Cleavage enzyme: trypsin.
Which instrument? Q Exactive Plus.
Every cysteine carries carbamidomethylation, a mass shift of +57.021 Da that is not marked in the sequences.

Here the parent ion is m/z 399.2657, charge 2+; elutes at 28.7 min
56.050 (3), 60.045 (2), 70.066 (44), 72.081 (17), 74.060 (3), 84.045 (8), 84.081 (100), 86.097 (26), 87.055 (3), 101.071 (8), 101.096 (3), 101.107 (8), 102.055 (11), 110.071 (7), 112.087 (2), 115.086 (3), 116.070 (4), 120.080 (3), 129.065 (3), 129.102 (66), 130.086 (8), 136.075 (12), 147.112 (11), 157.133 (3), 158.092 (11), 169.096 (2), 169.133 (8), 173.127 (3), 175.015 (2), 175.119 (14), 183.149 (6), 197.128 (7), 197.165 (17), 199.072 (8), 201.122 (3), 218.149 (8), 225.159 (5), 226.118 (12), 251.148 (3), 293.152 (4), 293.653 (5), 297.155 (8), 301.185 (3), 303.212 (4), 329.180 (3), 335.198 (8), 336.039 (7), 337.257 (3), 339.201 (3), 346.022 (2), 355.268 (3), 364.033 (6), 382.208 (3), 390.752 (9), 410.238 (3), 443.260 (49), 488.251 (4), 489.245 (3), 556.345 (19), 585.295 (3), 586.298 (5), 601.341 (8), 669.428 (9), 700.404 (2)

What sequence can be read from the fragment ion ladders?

The neutral mass is 796.517 Da for the 2+ precursor at m/z 399.2657.

Reading the y ions from the C-terminus, with water plus a proton (19.018) as the start:
y1 147.112: +128.094 = K
y2 218.149: +71.037 = A
y4 443.260: +225.111 = a mass that would fit P + Q
y5 556.345: +113.085 = L/I
y6 669.428: +113.083 = L/I
Taking the last y ion from MH+ leaves 128.10 = K

These steps get as far as KLL{225.111}AK, leaving the gaps open. Each L may be isoleucine.

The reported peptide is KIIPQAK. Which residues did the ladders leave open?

225.111 = PQ (calculated 225.111)
The whole peptide comes to 796.517 Da, against 796.517 measured.

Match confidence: 0.99
Identified fragments: 147.112 -> y1, 218.149 -> y2, 443.260 -> y4, 556.345 -> y5, 669.428 -> y6, 355.268 -> b3, 129.102 -> y1-H2O, 130.086 -> y1-NH3, 201.122 -> y2-NH3, 329.180 -> y3-NH3, 225.159 -> b2-NH3, 337.257 -> b3-H2O, 101.107 -> a1, 390.752 -> parent-NH3++, 297.155 -> int. PQA, 339.201 -> int. IPQ, 410.238 -> int. IPQA, 70.066 -> immonium P, 84.045 -> immonium Q-NH3, 84.081 -> immonium K-NH3, 86.097 -> immonium L/I, 101.071 -> immonium Q